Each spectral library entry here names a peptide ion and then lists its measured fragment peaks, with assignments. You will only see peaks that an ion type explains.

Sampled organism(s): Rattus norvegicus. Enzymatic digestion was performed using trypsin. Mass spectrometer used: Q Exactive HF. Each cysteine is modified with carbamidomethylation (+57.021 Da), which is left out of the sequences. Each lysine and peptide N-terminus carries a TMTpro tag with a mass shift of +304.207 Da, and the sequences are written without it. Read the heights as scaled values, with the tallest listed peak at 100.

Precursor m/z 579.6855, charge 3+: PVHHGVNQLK
1) 110.071, 100 (Imm-H)
2) 195.088, 13 (internal HG)
3) 243.109, 5 (internal NQ)
4) 275.125, 4 (internal HH)
5) 294.156, 5 (internal HGV)
6) 305.214, 15 (intact tag)
7) 408.199, 4 (internal HGVN)
8) 451.320, 45 (y1)
9) 473.341, 19 (a2)
10) 501.336, 49 (b2)
11) 564.404, 29 (y2)
12) 610.399, 37 (a3)
13) 638.395, 100 (b3)
14) 674.452, 3 (y3-18)
15) 675.436, 7 (y3-17)
16) 692.462, 13 (y3)
17) 747.459, 16 (a4)
18) 775.454, 26 (b4)
19) 806.507, 30 (y4)
20) 832.475, 54 (b5)
21) 903.549, 20 (a6)
22) 905.573, 10 (y5)
23) 931.542, 17 (b6)
24) 945.572, 4 (y6-17)
25) 962.596, 36 (y6)
26) 1045.586, 24 (b7)
27) 1082.628, 6 (y7-17)
28) 1099.655, 33 (y7)
29) 1145.649, 7 (a8)
30) 1173.643, 31 (b8)
31) 1236.715, 9 (y8)
32) 1258.733, 6 (a9)
33) 1286.728, 11 (b9)
34) 1737.042, 31 (prec)
Estimated confidence: 99%

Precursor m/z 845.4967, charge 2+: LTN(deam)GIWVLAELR
1) 158.092, 2 (y1-17)
2) 159.092, 5 (Imm-W)
3) 175.119, 9 (y1)
4) 271.177, 2 (y2-17)
5) 288.203, 13 (y2)
6) 305.215, 5 (intact tag)
7) 357.192, 2 (internal GIW)
8) 390.304, 5 (a1)
9) 418.299, 11 (b1)
10) 488.284, 2 (y4)
11) 519.346, 4 (b2)
12) 601.367, 3 (y5)
13) 634.374, 17 (b3)
14) 691.395, 3 (b4)
15) 700.436, 2 (y6)
16) 776.485, 2 (a5)
17) 804.479, 10 (b5)
18) 886.515, 2 (y7)
19) 990.559, 12 (b6)
20) 999.600, 2 (y8)
21) 1038.604, 1 (y9-18)
22) 1056.621, 88 (y9)
23) 1089.627, 10 (b7)
24) 1153.635, 5 (y10-18)
25) 1171.648, 16 (y10)
26) 1202.711, 3 (b8)
27) 1272.696, 16 (y11)
28) 1402.790, 3 (b10)
29) 1689.986, 100 (prec)
Estimated confidence: 99%